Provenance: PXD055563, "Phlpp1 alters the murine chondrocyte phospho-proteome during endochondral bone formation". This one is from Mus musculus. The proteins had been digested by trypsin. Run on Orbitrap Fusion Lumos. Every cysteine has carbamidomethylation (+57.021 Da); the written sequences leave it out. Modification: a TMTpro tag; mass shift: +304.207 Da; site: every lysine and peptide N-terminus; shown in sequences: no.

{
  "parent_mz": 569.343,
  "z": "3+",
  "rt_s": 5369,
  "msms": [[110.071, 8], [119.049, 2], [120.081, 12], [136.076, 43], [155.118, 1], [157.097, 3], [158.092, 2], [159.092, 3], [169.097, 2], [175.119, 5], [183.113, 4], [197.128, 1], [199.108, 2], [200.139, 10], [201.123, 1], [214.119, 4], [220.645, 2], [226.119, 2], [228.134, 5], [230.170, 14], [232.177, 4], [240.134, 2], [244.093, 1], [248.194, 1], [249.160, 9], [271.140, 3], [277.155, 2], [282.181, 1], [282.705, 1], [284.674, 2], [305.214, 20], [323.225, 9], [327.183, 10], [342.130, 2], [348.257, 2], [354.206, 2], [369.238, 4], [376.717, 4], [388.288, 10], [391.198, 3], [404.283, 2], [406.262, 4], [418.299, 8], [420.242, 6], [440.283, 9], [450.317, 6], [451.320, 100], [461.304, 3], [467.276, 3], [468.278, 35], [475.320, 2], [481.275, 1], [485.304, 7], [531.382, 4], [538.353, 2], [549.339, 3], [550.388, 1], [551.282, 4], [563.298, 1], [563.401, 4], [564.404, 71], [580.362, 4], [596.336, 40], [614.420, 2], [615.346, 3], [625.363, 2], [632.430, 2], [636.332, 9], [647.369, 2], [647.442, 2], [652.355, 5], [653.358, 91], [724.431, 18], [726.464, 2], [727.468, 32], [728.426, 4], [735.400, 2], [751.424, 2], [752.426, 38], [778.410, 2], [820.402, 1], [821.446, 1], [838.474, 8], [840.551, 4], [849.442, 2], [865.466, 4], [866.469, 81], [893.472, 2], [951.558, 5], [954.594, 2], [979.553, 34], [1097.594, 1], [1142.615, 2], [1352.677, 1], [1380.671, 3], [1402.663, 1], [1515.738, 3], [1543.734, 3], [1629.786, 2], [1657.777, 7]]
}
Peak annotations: 136.076 [Y immonium] | 157.097 [GV internal] | 200.139 [NL-CO internal] | 214.119 [VN internal] | 228.134 [NL internal] | 249.160 [LY-CO internal] | 271.140 [GVN internal] | 277.155 [LY internal] | 282.705 [y2²⁺] | 305.214 [tag ion] | 391.198 [NLY internal] | 440.283 [a1] | 451.320 [y1] | 468.278 [b1] | 564.404 [y2] | 596.336 [b2] | 625.363 [a3] | 636.332 [b3-NH3] | 653.358 [b3] | 724.431 [a4] | 727.468 [y3] | 735.400 [b4-NH3] | 752.426 [b4] | 838.474 [a5] | 840.551 [y4] | 849.442 [b5-NH3] | 866.469 [b5] | 951.558 [a6] | 954.594 [y5] | 979.553 [b6] | 1142.615 [b7]
Putative peptide: YQGVNLYIK [0.99]
Mods: only the fixed ones
Formula: C68[13C]14H130N14[15N]4O20
Monoisotopic mass: 1705.0060 Da
Explained intensity: 75%
Bonds covered: 8 of 8
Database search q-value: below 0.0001
Protein match: Polyadenylate-binding protein (Pabpc4, Q6PHQ9)
Position in protein: 291-299
Organism: Mus musculus